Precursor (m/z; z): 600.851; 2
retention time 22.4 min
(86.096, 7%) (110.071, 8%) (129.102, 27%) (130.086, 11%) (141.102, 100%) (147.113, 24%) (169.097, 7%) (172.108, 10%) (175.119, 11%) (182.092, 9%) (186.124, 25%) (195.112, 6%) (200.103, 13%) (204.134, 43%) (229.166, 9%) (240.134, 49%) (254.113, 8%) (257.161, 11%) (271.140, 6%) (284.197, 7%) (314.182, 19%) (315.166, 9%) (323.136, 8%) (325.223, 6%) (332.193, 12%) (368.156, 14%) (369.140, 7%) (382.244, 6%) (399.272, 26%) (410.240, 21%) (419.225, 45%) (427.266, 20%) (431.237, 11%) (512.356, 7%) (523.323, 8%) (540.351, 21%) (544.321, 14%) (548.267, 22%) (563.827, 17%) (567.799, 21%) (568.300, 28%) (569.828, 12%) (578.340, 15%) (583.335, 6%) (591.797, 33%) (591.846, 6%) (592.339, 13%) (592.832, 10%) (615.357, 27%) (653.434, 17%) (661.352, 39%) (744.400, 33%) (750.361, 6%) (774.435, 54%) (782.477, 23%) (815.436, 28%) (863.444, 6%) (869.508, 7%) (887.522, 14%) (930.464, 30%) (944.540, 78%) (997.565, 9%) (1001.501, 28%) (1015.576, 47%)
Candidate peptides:
  (+57.02)-KAGIILESQGK, tentative
  K(+57.02)AGIILESQGK, speculative
These differ only in where the modification sits.
Precursor neutral mass: 1199.687 Da
Marked peaks (top candidate): 86.096 (imm. L/I), 129.102 (y1-H2O), 130.086 (y1-NH3), 147.113 (y1), 186.124 (b1), 204.134 (y2), 229.166 (a2), 240.134 (b2-NH3), 257.161 (b2), 284.197 (internal-GII), 314.182 (b3), 315.166 (y3-NH3), 332.193 (y3), 399.272 (a4), 410.240 (b4-NH3), 419.225 (y4), 427.266 (b4), 512.356 (a5), 523.323 (b5-NH3), 540.351 (b5), 548.267 (y5), 591.846 (precursor-H2O++), 592.339 (precursor-NH3++), 653.434 (b6), 661.352 (y6), 774.435 (y7), 782.477 (b7), 869.508 (b8), 887.522 (y8), 944.540 (y9), 997.565 (b9), 1015.576 (y10)

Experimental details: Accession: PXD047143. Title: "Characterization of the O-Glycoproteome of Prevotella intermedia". Biological source: Prevotella intermedia ATCC 25611 = DSM 20706. Protease used: trypsin. The instrument was Orbitrap Fusion Lumos.